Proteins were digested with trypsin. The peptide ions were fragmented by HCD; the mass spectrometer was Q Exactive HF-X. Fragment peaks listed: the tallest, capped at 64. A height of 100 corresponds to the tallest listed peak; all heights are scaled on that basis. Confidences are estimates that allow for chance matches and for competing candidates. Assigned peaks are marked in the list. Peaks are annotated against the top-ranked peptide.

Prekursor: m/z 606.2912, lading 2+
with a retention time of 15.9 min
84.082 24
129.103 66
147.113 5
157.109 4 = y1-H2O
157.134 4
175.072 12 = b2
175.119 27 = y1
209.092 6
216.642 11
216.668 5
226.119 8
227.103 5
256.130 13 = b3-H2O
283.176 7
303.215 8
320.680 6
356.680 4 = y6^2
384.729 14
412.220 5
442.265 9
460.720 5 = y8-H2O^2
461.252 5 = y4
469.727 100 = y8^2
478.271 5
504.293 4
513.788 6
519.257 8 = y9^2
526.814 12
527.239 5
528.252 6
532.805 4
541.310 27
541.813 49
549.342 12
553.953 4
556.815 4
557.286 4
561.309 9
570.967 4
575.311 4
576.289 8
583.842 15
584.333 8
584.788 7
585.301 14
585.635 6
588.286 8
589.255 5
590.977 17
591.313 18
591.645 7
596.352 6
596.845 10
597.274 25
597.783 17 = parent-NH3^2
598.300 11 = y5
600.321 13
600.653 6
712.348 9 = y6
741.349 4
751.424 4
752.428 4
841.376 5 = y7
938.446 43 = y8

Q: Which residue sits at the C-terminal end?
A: Arginine, R.

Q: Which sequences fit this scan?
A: SSVPENHAQSR
ID confidence: 99%

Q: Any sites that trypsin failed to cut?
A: Missed sites: 0.